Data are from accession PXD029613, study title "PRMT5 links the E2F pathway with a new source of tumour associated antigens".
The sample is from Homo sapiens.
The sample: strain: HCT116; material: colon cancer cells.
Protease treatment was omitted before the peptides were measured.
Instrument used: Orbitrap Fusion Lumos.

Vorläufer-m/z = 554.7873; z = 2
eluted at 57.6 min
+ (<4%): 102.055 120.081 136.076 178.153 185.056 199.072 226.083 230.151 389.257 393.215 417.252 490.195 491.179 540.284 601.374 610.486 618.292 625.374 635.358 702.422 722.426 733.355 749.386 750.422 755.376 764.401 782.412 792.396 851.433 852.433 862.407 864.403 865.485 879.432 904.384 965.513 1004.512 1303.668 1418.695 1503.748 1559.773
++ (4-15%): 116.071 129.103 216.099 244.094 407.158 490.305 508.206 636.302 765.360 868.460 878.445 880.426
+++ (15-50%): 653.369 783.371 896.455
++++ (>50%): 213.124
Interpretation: NEYTKFIPP
Assignment confidence: 0.99
Explained intensity: 78%
Bonds covered: 7 of 8
Organism: Homo sapiens
Residues whose order the peaks leave open: N1-E2
Peak labels: 102.055 imm. E; 116.071 y1; 120.081 imm. F; 136.076 imm. Y; 213.124 y2; 216.099 a2; 226.083 b2-H2O; 230.151 internal TK; 244.094 b2; 389.257 internal KFI; 393.215 internal YTK; 407.158 b3; 490.195 b4-H2O; 490.305 internal TKFI; 491.179 b4-NH3; 508.206 b4; 540.284 internal YTKF; 601.374 y5; 618.292 b5-H2O; 636.302 b5; 702.422 y6; 755.376 a6; 765.360 b6-H2O; 783.371 b6; 865.485 y7; 868.460 a7; 878.445 b7-H2O; 879.432 b7-NH3; 896.455 b7